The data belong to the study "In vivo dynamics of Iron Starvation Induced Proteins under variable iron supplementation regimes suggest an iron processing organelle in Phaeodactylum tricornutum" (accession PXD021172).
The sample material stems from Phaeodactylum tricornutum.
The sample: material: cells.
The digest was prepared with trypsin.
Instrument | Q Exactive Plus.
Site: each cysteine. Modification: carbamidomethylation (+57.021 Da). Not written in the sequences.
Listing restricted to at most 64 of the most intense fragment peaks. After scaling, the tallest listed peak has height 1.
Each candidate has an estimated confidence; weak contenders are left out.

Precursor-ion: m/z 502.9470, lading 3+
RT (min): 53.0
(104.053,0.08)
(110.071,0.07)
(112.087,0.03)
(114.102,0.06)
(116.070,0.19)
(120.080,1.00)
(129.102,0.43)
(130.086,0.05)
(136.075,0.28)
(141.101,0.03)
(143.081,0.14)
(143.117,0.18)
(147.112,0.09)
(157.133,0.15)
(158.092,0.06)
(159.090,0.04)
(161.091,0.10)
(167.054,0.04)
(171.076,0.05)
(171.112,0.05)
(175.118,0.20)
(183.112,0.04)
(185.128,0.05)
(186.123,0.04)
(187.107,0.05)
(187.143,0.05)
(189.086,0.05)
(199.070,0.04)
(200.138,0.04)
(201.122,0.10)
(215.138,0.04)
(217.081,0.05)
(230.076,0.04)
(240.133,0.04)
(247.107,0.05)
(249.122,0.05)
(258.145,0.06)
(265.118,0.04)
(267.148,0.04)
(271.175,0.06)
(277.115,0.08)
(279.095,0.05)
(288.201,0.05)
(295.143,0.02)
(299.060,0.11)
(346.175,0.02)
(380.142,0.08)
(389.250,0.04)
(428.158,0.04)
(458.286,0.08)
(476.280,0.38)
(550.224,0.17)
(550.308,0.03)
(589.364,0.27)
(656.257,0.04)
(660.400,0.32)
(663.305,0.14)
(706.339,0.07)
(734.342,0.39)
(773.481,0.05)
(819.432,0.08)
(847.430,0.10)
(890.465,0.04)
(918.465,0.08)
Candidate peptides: {"YRDDIAIAISTLR": 0.99}
Calculated mass: 1505.8202 Da; Matched intensity: 40%; Cleavages seen: 9 of 12; Source protein: PPM-type phosphatase domain-containing protein (PTTT1_LOCUS13251, A0A8J9X4X1); Protein's organism: Phaeodactylum tricornutum; Observed mass: 1505.819 Da; Residues the ladder does not order: Y1-D4
What each peak is:
(104.053,0.08) ?
(110.071,0.07) ?
(112.087,0.03) R-17 immonium
(114.102,0.06) ?
(116.070,0.19) ?
(120.080,1.00) ?
(129.102,0.43) ?
(130.086,0.05) ?
(136.075,0.28) Y immonium
(141.101,0.03) ?
(143.081,0.14) ?
(143.117,0.18) ?
(147.112,0.09) ?
(157.133,0.15) ?
(158.092,0.06) y1-17
(159.090,0.04) ?
(161.091,0.10) ?
(167.054,0.04) ?
(171.076,0.05) ?
(171.112,0.05) ?
(175.118,0.20) y1
(183.112,0.04) ?
(185.128,0.05) ?
(186.123,0.04) y3-18(2+)
(187.107,0.05) ?
(187.143,0.05) ?
(189.086,0.05) ?
(199.070,0.04) ?
(200.138,0.04) ?
(201.122,0.10) ?
(215.138,0.04) ?
(217.081,0.05) ?
(230.076,0.04) ?
(240.133,0.04) ?
(247.107,0.05) ?
(249.122,0.05) ?
(258.145,0.06) ?
(265.118,0.04) ?
(267.148,0.04) ?
(271.175,0.06) y2-17
(277.115,0.08) ?
(279.095,0.05) ?
(288.201,0.05) y2
(295.143,0.02) ?
(299.060,0.11) ?
(346.175,0.02) ?
(380.142,0.08) ?
(389.250,0.04) y3
(428.158,0.04) ?
(458.286,0.08) ?
(476.280,0.38) y4
(550.224,0.17) b4
(550.308,0.03) ?
(589.364,0.27) y5
(656.257,0.04) ?
(660.400,0.32) y6
(663.305,0.14) b5
(706.339,0.07) ?
(734.342,0.39) b6
(773.481,0.05) y7
(819.432,0.08) a7
(847.430,0.10) b7
(890.465,0.04) a8
(918.465,0.08) b8